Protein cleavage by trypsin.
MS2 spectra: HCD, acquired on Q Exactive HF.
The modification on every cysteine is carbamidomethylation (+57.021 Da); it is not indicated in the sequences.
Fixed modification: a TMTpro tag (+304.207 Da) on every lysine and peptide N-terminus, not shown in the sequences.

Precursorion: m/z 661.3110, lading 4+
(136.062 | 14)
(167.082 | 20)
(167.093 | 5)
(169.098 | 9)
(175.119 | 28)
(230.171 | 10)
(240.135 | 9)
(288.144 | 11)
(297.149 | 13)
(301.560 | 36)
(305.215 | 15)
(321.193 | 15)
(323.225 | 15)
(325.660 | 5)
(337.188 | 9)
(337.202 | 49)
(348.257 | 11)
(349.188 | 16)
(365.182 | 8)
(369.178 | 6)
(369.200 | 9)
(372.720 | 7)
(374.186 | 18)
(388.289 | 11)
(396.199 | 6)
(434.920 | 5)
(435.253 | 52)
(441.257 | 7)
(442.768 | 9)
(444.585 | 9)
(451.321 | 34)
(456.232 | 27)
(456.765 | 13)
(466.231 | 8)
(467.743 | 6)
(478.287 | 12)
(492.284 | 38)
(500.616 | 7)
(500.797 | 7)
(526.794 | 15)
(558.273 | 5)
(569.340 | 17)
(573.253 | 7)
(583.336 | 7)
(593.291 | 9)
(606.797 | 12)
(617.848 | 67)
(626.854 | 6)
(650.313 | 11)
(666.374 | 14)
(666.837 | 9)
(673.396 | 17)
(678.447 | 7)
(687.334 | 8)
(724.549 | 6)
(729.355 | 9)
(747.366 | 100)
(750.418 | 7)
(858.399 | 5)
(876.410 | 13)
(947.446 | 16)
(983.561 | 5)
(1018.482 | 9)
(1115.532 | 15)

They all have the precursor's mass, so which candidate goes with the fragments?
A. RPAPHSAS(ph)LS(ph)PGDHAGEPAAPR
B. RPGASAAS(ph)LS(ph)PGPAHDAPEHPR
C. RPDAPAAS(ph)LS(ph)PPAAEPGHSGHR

C = RPDAPAAS(ph)LS(ph)PPAAEPGHSGHR.

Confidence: 0.99
Annotation:
AP internal 169.098
y1+ 175.119
APA internal 240.135
y5-H2O++ 288.144
y5++ 297.149
tag ion 305.215
y6++ 325.660
PPAA internal 337.188
b3++ 337.202
y7-H2O++ 365.182
PAAE internal 369.178
y3+ 369.200
b4++ 372.720
y7++ 374.186
y4+ 456.232
b6++ 456.765
PPAAE internal 466.231
b7++ 492.284
b8-H3PO4++ 526.794
y11++ 558.273
PGHSGH internal 573.253
b9-H3PO4++ 583.336
y5+ 593.291
y12++ 606.797
y6+ 650.313
b10-H3PO4++ 666.837
b3+ 673.396
y7-H2O+ 729.355
y7+ 747.366
y8-H2O+ 858.399
y8+ 876.410
y9+ 947.446
b7+ 983.561
y10+ 1018.482
y11+ 1115.532